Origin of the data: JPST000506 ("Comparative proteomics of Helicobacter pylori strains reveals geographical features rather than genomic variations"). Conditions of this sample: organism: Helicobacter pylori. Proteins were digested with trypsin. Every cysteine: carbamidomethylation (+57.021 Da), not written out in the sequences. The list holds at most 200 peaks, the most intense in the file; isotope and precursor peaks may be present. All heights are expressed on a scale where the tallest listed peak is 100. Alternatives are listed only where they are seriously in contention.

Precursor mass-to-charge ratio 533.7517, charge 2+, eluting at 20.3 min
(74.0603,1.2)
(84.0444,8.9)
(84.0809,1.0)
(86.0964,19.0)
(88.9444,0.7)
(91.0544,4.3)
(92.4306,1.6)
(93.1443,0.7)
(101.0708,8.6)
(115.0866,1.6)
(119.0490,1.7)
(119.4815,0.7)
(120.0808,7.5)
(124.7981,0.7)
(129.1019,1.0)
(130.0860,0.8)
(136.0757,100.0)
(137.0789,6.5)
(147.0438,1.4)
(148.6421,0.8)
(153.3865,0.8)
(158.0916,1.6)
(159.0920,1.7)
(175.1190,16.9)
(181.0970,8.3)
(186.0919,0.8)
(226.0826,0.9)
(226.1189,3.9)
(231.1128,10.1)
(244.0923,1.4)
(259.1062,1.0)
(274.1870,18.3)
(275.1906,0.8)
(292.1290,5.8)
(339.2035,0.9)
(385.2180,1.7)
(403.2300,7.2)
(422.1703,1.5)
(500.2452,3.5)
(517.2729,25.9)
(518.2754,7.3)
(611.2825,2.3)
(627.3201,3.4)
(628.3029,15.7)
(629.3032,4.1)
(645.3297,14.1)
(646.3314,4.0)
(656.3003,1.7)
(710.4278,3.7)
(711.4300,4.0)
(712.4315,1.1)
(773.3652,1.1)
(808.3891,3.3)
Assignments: y1 (175.1190), y2 (274.1870), y3 (403.2300), y4 (517.2729), y5 (645.3297), y6 (808.3891), b2 (259.1062), b3 (422.1703), y1-NH3 (158.0916), y3-H2O (385.2180), y4-NH3 (500.2452), y5-H2O (627.3201), y5-NH3 (628.3029), a1 (84.0444), a2 (231.1128), internal-NE-H2O (226.0826), internal-NE (244.0923), internal-YQ (292.1290), imm(Q) (101.0708), imm(F) (120.0808), imm(Y) (136.0757), imm(Y) 13C (137.0789), y2 13C (275.1906), y4 13C (518.2754), y5-NH3 13C (629.3032), y5 13C (646.3314)
Candidate: (-17.03)-QFYQNEVR
Probability: 99%
Mods: cyclisation to pyroglutamate on the N-terminus
Theoretical neutral mass: 1065.4880 Da
Error: +0.8 ppm
Cleavages seen: 6 of 7
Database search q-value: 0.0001
Species: Helicobacter pylori
Precursor neutral mass: 1065.489 Da
Stretches of unproven order: Q1-F2